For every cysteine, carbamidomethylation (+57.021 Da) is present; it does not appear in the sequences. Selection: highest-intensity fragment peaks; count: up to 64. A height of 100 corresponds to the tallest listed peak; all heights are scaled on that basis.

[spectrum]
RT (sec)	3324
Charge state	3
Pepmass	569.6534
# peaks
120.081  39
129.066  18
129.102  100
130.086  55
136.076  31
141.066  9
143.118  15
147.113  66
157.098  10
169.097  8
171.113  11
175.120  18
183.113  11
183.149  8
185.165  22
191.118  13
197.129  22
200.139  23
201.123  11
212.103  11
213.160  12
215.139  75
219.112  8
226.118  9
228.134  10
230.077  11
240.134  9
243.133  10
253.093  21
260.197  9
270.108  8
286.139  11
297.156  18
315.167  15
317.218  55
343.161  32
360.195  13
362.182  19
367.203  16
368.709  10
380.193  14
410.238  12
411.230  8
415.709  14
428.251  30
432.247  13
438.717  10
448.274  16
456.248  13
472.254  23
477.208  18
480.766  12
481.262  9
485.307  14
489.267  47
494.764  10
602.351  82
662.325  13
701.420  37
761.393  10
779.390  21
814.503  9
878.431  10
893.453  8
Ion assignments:
129.102 → y1-H2O
602.351 → y6
215.139 → a2
147.113 → y1
130.086 → y1-NH3
317.218 → y3
489.267 → y5
701.420 → y7
343.161 → internal LGDG
200.139 → internal NL-CO
185.165 → internal LV-CO
253.093 → internal HD
362.182 → b3-H2O
477.208 → b4-H2O
143.118 → internal LG-CO
380.193 → b3
432.247 → y4
662.325 → b6-H2O
213.160 → internal LV
171.113 → internal LG
230.077 → internal GDG
286.139 → internal LGD
761.393 → b7-H2O
494.764 → b9-H2O++
157.098 → internal GV
228.134 → internal NL
438.717 → b8-NH3++
243.133 → b2
260.197 → y2
814.503 → y8
893.453 → b8
First choice: ELHDKGVNLVLGDGIK
P(correct): 99%
Formula: C75H127N21O24; Theoretical neutral mass: 1705.9363 Da; Error: +1.2 ppm; Share of listed intensity explained: 63%; Cleavages seen: 10 of 15; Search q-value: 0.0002; From protein: Coenzyme A disulfide reductase, putative (TDE_0153, Q73RD6); Organism: Treponema denticola

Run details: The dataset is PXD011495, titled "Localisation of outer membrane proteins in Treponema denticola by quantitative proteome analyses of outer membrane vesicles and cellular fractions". Material from Treponema denticola ATCC 35405 was analysed. Sample details: strain: ATCC 35405. Peptides were generated by digestion with trypsin. Mass spectrometer: Q Exactive.